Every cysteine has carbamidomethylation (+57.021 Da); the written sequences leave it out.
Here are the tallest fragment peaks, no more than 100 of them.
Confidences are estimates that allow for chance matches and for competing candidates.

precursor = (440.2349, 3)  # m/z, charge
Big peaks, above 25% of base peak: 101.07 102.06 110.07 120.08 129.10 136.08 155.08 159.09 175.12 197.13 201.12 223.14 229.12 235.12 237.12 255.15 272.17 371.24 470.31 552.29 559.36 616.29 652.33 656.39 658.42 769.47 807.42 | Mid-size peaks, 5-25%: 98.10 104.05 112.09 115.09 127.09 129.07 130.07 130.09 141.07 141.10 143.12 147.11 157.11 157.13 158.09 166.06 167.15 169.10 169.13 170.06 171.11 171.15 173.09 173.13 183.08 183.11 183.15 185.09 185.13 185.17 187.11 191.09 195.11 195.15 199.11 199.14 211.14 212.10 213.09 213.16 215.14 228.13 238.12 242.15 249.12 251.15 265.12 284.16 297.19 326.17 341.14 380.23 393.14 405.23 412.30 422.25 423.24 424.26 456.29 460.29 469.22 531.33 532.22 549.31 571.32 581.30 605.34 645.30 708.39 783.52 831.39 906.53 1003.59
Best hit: EADPHLWVVPR (confidence 0.99)
Modified residues: none
Share of listed intensity explained: 27%
Bonds covered: 8 of 10
Species: Streptomyces rimosus
Precursor neutral mass: 1317.683 Da
Marked peaks:
102.06,a1
110.07,imm(H)
112.09,imm(R-NH3)
157.11,y1-H2O
158.09,y1-NH3
159.09,imm(W)
173.09,a2
175.12,y1
183.08,b2-H2O
255.15,y2-NH3
272.17,y2
371.24,y3
470.31,y4
532.22,b5-H2O
645.30,b6-H2O
656.39,y5
769.47,y6
831.39,b7-H2O
906.53,y7
1003.59,y8

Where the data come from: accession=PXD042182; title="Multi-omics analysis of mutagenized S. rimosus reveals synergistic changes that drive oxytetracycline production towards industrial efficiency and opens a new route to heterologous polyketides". The sample derives from Streptomyces rimosus subsp. rimosus. Recorded for this sample: material: cells. enzyme=trypsin. Measurements were performed with Q Exactive HF as the instrument. Peaks come from MaxQuant's processed lists, in which most multiply charged fragments are given as 1+.